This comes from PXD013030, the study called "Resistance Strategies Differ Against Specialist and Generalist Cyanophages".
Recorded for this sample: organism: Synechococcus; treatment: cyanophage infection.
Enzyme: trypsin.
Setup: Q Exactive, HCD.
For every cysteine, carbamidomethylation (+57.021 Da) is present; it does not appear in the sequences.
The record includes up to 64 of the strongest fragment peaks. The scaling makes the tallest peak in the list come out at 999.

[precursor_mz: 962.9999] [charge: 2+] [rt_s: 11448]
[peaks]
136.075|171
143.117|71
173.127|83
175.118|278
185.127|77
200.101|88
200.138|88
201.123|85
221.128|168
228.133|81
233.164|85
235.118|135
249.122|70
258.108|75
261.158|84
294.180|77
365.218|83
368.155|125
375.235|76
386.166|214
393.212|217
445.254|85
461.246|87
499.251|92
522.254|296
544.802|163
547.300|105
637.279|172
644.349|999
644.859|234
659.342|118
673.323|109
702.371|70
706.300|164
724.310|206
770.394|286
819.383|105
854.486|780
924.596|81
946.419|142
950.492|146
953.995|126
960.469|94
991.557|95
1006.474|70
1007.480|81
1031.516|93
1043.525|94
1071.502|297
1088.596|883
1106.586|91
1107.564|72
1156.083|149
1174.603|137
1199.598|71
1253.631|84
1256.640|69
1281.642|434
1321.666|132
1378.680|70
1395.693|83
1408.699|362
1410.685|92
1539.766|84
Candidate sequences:
#1 [Gln->pyro-Glu]-QPLAEDSLPHPLPPAGFR	99%
Theoretical neutral mass: 1923.9843 Da
Bonds covered: 9 of 17
Order taken from the database: Q1-A4, P9-H10, P11-L12, P14-F17
Assigned peaks:
- int SL-28, 173.13
- y1, 175.12
- int LA, 185.13
- int SL, 201.12
- int PH, 235.12
- a3, 294.18
- a4, 365.22
- b4, 393.21
- int LPHP, 445.25
- b5, 522.25
- y10(2+), 544.80
- y5, 547.30
- b6, 637.28
- y6, 644.35
- y12(2+), 644.86
- y13(2+), 702.37
- b7-18, 706.30
- b7, 724.31
- b8-18, 819.38
- y8, 854.49
- precursor-18(2+), 954.00
- b10, 1071.50
- y10, 1088.60
- b12, 1281.64